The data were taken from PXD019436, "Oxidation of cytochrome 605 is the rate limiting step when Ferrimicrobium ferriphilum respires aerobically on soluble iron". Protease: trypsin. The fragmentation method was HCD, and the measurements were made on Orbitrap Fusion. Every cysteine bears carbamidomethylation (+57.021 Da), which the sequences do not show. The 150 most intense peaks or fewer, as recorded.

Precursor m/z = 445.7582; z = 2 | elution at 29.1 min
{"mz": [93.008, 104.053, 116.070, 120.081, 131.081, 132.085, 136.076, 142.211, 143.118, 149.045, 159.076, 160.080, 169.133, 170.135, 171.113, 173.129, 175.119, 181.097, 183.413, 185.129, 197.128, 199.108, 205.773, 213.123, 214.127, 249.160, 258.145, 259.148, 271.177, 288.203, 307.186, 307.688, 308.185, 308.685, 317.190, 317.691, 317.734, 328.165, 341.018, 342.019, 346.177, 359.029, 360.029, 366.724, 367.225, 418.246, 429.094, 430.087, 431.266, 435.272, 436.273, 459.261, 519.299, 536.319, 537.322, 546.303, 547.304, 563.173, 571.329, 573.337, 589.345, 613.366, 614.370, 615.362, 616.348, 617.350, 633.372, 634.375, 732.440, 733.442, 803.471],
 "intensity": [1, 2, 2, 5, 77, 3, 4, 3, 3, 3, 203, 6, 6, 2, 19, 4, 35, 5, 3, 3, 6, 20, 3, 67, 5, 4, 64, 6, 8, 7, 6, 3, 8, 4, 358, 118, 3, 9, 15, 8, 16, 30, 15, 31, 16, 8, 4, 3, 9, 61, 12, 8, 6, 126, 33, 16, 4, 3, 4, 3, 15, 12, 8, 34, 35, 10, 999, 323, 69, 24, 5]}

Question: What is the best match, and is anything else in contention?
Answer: SAVPTFLR
Confidence: confident, 99%

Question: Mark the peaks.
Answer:
175.119 → y1
288.203 → y2
435.272 → y3
536.319 → y4
633.372 → y5
317.190 → y5^2
732.440 → y6
366.724 → y6^2
803.471 → y7
159.076 → b2
258.145 → b3
271.177 → y2-NH3
418.246 → y3-NH3
615.362 → y5-H2O
616.348 → y5-NH3
308.185 → y5-H2O^2
131.081 → a2
143.118 → AV-CO internal
169.133 → VP-CO internal
171.113 → AV internal
181.097 → PT-H2O internal
197.128 → VP internal
199.108 → PT internal
328.165 → PTF-H2O internal
346.177 → PTF internal
459.261 → PTFL internal
120.081 → imm. F
132.085 → a2 13C
160.080 → b2 13C
259.148 → b3 13C
308.685 → y5-H2O^2 13C
317.691 → y5^2 13C
367.225 → y6^2 13C
436.273 → y3 13C
537.322 → y4 13C
617.350 → y5-NH3 13C
634.375 → y5 13C
733.442 → y6 13C